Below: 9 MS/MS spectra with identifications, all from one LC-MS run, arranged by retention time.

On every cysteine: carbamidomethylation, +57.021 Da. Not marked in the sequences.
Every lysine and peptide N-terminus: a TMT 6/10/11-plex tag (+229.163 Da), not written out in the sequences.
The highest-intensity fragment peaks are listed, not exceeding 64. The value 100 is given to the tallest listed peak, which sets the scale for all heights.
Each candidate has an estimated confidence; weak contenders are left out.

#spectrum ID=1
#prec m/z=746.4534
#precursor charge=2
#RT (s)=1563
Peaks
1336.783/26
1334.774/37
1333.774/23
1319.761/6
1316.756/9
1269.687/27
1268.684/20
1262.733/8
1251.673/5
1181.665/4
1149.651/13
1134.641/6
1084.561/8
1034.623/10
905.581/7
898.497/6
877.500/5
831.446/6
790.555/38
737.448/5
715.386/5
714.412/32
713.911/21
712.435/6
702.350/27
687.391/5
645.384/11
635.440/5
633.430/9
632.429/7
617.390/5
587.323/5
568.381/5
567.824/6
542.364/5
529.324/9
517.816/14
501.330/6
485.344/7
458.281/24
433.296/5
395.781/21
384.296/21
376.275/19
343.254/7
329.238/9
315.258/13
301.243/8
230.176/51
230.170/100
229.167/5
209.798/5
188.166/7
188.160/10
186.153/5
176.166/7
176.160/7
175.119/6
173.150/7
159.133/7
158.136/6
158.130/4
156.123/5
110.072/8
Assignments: y1 (376.275) | y3 (790.555) | y4 (905.581) | y5 (1034.623) | y5^2+ (517.816) | y6 (1149.651) | b1 (343.254) | b2 (458.281) | b3 (587.323) | b4 (702.350) | a1 (315.258) | p-18^2+ (737.448) | tag ion (230.170)
Putative IDs:
* IDEDGKK (prob. 0.95)

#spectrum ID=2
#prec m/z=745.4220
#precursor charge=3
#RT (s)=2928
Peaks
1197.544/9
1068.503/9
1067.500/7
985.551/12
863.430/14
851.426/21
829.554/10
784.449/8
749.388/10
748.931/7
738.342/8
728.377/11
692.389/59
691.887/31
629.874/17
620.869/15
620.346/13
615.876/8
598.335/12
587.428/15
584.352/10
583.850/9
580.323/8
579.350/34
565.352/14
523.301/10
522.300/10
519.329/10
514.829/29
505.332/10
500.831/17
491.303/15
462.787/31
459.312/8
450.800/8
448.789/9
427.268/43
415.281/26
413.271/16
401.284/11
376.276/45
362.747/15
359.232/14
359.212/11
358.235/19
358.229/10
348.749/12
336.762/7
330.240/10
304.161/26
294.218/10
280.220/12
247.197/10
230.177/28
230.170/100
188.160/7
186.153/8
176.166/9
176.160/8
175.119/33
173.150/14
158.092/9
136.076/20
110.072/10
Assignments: y1 (376.276) | y2 (491.303) | y3 (620.346) | y4 (749.388) | y5 (863.430) | b1 (587.428) | b1^2+ (294.218) | b3 (829.554) | b3^2+ (415.281) | b4^2+ (450.800) | b5^2+ (514.829) | b6^2+ (579.350) | b7^2+ (629.874) | b7-18^2+ (620.869) | tag ion (230.170)
Putative IDs:
* KLEAQETLNEEDK (prob. 0.99)

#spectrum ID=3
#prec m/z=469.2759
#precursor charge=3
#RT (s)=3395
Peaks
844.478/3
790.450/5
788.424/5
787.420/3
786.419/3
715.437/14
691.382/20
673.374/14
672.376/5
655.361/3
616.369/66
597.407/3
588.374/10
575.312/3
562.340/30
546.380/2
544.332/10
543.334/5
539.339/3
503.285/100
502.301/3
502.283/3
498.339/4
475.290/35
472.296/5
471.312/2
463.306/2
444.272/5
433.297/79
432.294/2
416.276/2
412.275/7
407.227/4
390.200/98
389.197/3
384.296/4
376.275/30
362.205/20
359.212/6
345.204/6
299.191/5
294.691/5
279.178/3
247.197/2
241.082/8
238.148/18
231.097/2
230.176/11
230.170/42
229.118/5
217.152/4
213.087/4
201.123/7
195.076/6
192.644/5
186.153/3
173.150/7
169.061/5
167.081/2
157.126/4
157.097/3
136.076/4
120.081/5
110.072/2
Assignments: y1 (376.275) | y2 (433.297) | y2^2+ (217.152) | y3 (562.340) | y4 (691.382) | y5 (790.450) | b1 (390.200) | b2 (503.285) | b3 (616.369) | b4 (715.437) | b5 (844.478) | y3-18 (544.332) | y4-18 (673.374) | a1 (362.205) | a2 (475.290) | a3 (588.374) | int. VE-28 (201.123) | int. VE (229.118) | tag ion (230.170)
Putative IDs:
* CIIVEEGK (prob. 0.99)
Further peaks fit a co-eluting peptide: EIAENALGK (3+), giving b2 (472.296) | b3 (543.334) | y3 (546.380) | b4 (672.376) | b5 (786.419)

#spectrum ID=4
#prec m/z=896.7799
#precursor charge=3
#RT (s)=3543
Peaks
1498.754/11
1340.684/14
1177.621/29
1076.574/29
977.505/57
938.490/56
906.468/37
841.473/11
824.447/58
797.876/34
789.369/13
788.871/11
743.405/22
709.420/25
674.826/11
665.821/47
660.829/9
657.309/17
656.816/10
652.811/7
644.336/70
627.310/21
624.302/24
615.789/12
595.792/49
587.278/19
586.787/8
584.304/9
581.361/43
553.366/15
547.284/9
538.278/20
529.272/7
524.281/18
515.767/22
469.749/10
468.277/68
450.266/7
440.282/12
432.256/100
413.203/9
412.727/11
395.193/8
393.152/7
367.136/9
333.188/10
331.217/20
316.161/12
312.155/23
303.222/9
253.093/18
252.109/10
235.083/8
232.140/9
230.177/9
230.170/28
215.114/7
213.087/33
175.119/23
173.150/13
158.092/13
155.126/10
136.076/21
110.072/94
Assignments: y1 (175.119) | y2 (232.140) | y3 (333.188) | y4 (432.256) | y5 (547.284) | y6 (644.336) | y7 (743.405) | y8 (906.468) | y9 (977.505) | y10 (1076.574) | y11 (1177.621) | y12 (1340.684) | y14 (1498.754) | b1 (331.217) | b2 (468.277) | b3 (581.361) | b4 (709.420) | b5 (824.447) | b5^2+ (412.727) | b6 (938.490) | b6^2+ (469.749) | b7^2+ (538.278) | b8^2+ (595.792) | b9^2+ (624.302) | b10^2+ (674.826) | y1-17 (158.092) | y2-17 (215.114) | y3-17 (316.161) | y5-18 (529.272) | y6-17 (627.310) | b2-18 (450.266) | b8-18^2+ (586.787) | b8-17^2+ (587.278) | b9-17^2+ (615.789) | b10-18^2+ (665.821) | b12-18^2+ (797.876) | a1 (303.222) | a2 (440.282) | a3 (553.366) | int. PD (213.087) | int. NH (252.109) | int. HD (253.093) | int. VPD (312.155) | int. DNH (367.136) | int. PDVT (413.203) | immonium H (110.072) | immonium Y (136.076) | tag ion (230.170)
Putative IDs:
* THIQDNHDGTYTVAYVPDVTGR (prob. 0.99)

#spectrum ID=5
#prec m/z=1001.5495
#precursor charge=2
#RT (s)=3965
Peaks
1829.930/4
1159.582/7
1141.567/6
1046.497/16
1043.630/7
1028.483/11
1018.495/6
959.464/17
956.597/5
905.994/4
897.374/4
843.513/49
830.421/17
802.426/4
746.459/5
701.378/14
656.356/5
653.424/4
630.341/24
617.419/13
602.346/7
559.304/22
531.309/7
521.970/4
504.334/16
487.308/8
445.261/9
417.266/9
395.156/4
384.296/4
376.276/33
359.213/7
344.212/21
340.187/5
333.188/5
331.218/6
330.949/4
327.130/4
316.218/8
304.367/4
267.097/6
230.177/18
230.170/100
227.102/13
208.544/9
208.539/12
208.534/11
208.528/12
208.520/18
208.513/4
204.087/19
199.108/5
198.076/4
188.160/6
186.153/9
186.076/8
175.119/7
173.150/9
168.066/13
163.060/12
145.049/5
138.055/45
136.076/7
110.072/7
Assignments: y1 (376.276) | y2 (504.334) | y3 (617.419) | y4 (746.459) | y5 (843.513) | y6 (956.597) | y7 (1043.630) | b1 (344.212) | b2 (445.261) | b3 (559.304) | b4 (630.341) | b5 (701.378) | b6 (830.421) | b7 (959.464) | b8 (1046.497) | b9 (1159.582) | y2-17 (487.308) | b8-18 (1028.483) | b9-18 (1141.567) | a1 (316.218) | a2 (417.266) | a3 (531.309) | a4 (602.346) | a6 (802.426) | a8 (1018.495) | int. PE-28 (199.108) | int. PE (227.102) | int. LPE (340.187) | tag ion (230.170)
Putative IDs:
* NTNAAEESLPEIQK (prob. 0.99)

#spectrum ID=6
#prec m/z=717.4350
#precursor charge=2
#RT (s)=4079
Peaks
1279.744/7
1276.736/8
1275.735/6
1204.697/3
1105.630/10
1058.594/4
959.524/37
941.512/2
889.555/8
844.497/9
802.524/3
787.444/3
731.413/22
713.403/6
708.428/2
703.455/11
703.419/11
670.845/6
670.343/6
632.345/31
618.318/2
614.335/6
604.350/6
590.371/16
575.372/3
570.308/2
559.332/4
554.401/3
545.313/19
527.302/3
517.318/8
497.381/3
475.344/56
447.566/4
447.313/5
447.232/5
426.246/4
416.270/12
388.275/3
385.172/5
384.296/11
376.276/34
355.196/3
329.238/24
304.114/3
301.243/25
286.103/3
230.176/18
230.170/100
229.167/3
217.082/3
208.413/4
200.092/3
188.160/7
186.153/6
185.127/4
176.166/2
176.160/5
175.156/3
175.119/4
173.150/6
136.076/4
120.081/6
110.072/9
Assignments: y1 (376.276) | y2 (475.344) | y3 (590.371) | y4 (703.455) | y5 (802.524) | y6 (889.555) | y8 (1105.630) | b1 (329.238) | b2 (416.270) | b3 (545.313) | b4 (632.345) | b5 (731.413) | b6 (844.497) | b7 (959.524) | b8 (1058.594) | b3-18 (527.302) | b4-18 (614.335) | b5-18 (713.403) | b7-18 (941.512) | a1 (301.243) | a2 (388.275) | a3 (517.318) | a4 (604.350) | a5 (703.419) | p-18^2+ (708.428) | int. SE (217.082) | int. SES-18 (286.103) | int. SES (304.114) | tag ion (230.170)
Putative IDs:
* VSESVIDVK (prob. 0.99)

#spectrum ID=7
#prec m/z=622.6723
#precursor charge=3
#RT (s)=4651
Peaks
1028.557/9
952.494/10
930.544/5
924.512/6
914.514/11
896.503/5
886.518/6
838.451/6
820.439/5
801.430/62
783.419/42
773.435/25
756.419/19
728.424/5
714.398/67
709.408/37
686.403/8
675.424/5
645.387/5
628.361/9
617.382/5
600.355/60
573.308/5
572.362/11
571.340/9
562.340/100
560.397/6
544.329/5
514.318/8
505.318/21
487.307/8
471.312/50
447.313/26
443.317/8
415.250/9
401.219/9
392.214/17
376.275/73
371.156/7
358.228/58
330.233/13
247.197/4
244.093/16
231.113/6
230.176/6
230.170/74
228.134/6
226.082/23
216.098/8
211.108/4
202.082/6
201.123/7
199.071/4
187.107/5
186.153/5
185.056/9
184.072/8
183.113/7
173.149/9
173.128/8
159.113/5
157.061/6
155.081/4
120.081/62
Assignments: y1 (376.275) | y2 (505.318) | y3 (562.340) | y4 (709.408) | y5 (838.451) | y6 (952.494) | b1 (358.228) | b2 (471.312) | b3 (600.355) | b4 (714.398) | b5 (801.430) | b6 (914.514) | b7 (1028.557) | y2-18 (487.307) | y3-18 (544.329) | y5-18 (820.439) | b5-18 (783.419) | b6-18 (896.503) | a1 (330.233) | a2 (443.317) | a3 (572.362) | a4 (686.403) | a5 (773.435) | a6 (886.518) | int. SL-28 (173.128) | int. SL-18 (183.113) | int. NS-18 (184.072) | int. SL (201.123) | int. NS (202.082) | int. EN-28 (216.098) | int. EN-18 (226.082) | int. LN (228.134) | int. EN (244.093) | immonium F (120.081) | tag ion (230.170)
Putative IDs:
* QLENSLNEFGEK (prob. 0.99)

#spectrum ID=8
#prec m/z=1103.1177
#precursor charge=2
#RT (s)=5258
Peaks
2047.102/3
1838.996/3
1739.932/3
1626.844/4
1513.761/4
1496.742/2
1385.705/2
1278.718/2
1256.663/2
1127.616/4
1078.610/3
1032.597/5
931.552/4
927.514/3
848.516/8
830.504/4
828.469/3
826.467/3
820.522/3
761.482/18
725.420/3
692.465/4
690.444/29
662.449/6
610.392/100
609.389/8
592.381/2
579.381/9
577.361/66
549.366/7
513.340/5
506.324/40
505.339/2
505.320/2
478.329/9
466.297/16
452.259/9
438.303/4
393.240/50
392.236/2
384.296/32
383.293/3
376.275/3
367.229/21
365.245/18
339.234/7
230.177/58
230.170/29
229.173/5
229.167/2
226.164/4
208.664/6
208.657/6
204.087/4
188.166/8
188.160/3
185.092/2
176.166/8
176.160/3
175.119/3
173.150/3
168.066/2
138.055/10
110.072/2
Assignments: y1 (175.119) | y7 (828.469) | y10 (1127.616) | y11 (1256.663) | y12 (1385.705) | y13 (1513.761) | y14 (1626.844) | y15 (1739.932) | y16 (1838.996) | b1 (367.229) | b2 (466.297) | b3 (579.381) | b4 (692.465) | b5 (820.522) | b7 (1078.610) | y13-17 (1496.742) | b6-18 (931.552) | a1 (339.234) | a2 (438.303) | immonium H (110.072) | tag ion (230.170)
Putative IDs:
* HVLLQEEVAELQGQVQR (prob. 0.90)

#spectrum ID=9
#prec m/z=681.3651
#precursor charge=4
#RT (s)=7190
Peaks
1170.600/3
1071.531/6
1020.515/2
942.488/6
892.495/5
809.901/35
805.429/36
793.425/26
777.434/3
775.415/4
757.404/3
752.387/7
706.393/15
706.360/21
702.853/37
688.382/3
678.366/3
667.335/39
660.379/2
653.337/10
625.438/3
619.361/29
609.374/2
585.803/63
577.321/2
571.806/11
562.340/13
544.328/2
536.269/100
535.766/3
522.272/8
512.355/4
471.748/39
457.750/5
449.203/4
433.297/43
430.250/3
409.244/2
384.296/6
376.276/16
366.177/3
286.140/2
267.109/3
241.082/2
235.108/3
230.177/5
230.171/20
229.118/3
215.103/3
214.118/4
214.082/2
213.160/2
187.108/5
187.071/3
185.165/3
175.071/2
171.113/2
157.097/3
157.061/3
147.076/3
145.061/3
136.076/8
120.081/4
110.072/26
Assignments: y1 (376.276) | y2 (433.297) | y3 (562.340) | y4 (619.361) | y5 (706.393) | y6 (793.425) | y7 (892.495) | b2 (430.250) | b3 (577.321) | b4 (706.360) | b5 (805.429) | b6 (942.488) | b6^2+ (471.748) | b7 (1071.531) | b7^2+ (536.269) | b8 (1170.600) | b8^2+ (585.803) | b9^2+ (667.335) | b10^2+ (702.853) | b11^2+ (752.387) | b12^2+ (809.901) | y3-18 (544.328) | y5-18 (688.382) | y6-18 (775.415) | a4 (678.366) | a5 (777.434) | int. SG (145.061) | int. SS-28 (147.076) | int. SS-18 (157.061) | int. AV (171.113) | int. SS (175.071) | int. VL-28 (185.165) | int. GE (187.071) | int. VS (187.108) | int. VL (213.160) | int. VD (215.103) | int. EV (229.118) | int. YA (235.108) | int. HE (267.109) | int. AVD (286.140) | int. EVH (366.177) | int. YAVD (449.203) | immonium H (110.072) | immonium F (120.081) | immonium Y (136.076) | tag ion (230.171)
Putative IDs:
* AEFEVHEVYAVDVLVSSGEGK (prob. 0.99)

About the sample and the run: Sample source (organism): Homo sapiens. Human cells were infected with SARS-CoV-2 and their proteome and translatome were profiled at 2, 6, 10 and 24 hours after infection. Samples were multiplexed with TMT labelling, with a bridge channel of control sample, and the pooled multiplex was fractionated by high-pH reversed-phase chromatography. Sample conditions: run type: fraction series; material: cells; fraction: 3. Proteolysis was carried out with trypsin. How were the spectra acquired? On Q Exactive HF, using HCD.